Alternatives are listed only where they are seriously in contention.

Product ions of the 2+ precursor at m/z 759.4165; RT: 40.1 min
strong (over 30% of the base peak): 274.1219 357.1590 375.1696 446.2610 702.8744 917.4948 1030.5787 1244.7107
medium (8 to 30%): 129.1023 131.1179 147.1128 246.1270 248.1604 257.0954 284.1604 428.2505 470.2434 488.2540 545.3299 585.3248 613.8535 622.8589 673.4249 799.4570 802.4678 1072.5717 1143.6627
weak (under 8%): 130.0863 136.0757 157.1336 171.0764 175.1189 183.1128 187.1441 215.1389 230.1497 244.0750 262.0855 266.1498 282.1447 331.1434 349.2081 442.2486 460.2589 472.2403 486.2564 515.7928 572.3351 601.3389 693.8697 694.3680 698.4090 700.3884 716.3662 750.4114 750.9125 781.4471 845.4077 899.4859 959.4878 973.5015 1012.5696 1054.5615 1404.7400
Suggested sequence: IC[Carbamidomethyl]TILDEKVPTTK [confident, 99%]
Modifications: carbamidomethylation on C2 | Chemical formula: C66H116N16O22S | Source protein: dTDP-glucose 4,6-dehydratase (rfbB2, A0AA86AP28) | Measured neutral mass: 1516.818 Da | Residues whose order the peaks leave open: none
Peaks accounted for:
  446.2610 y4
  1030.5787 y9
  274.1219 b2
  917.4948 y8
  375.1696 b3
  1244.7107 y11
  702.8744 y12++
  357.1590 b3-H2O
  1072.5717 b9
  1143.6627 y10
  802.4678 y7
  470.2434 b4-H2O
  488.2540 b4
  545.3299 y5
  622.8589 y11++
  246.1270 a2
  248.1604 y2
  428.2505 y4-H2O
  673.4249 y6
  129.1023 y1-H2O
  613.8535 y11-H2O++
  147.1128 y1
  187.1441 int(TI-CO)
  460.2589 a4
  262.0855 int(C[Carbamidomethyl]T)
  750.9125 p-H2O++ isotope
  1054.5615 b9-H2O
  215.1389 int(TI)
  750.4114 p-H2O++
  349.2081 y3
  486.2564 int(LDEK)
  515.7928 y9++
  572.3351 y10++
  244.0750 int(C[Carbamidomethyl]T-H2O)
  694.3680 y12-NH3++
  1012.5696 y9-H2O
  693.8697 y12-H2O++
  472.2403 int(DEKV)
  716.3662 b6
  899.4859 y8-H2O
  973.5015 b8
  130.0863 y1-NH3
  230.1497 y2-H2O
  601.3389 b5
  1404.7400 y12
  845.4077 b7

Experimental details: Species in the dataset: Sulfurospirillum multivorans and Sulfurospirillum cavolei NBRC 109482. Proteomics of Sulfurospirillum multivorans and Sulfurospirillum cavolei to study fermentative hydrogen production. Cells were grown on pyruvate alone (fermentation) or pyruvate with fumarate as electron acceptor (respiration), and their proteomes were compared to identify the hydrogenase and enzymes involved in fermentation. Protease: trypsin. Which instrument and fragmentation? Orbitrap Fusion and HCD.